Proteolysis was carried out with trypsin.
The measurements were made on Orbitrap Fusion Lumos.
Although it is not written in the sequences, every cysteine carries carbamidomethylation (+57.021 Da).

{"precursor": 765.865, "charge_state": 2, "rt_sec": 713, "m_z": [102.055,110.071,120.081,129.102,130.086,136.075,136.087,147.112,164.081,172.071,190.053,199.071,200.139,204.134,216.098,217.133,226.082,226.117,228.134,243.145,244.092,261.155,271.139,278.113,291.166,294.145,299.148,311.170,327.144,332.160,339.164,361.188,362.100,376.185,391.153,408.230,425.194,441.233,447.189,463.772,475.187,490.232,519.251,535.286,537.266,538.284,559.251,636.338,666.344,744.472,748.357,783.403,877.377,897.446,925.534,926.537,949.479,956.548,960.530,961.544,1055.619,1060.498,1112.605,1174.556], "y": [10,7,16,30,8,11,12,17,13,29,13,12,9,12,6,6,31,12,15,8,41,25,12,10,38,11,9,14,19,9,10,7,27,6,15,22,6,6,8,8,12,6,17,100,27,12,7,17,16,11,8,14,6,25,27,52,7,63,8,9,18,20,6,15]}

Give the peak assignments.
147.11 y1, 261.16 y2, 408.23 y3, 537.27 y4, 636.34 y5, 783.40 y6, 897.45 y7, 1060.50 y8, 1174.56 y9, 244.09 b2, 129.10 y1-H2O, 130.09 y1-NH3, 243.15 y2-H2O, 519.25 y4-H2O, 226.08 b2-H2O, 339.16 b3-H2O, 877.38 b7-H2O, 102.06 a1, 216.10 a2, 361.19 int NFV, 376.19 int FVE, 490.23 int NFVE, 120.08 immonium F, 136.08 immonium Y

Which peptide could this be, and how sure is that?
ENLNYNFVEFNK
How sure: 0.99

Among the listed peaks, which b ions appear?
b2.

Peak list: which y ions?
y1, y2, y3, y4, y5, y6, y7, y8 and y9.

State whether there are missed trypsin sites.
There are none.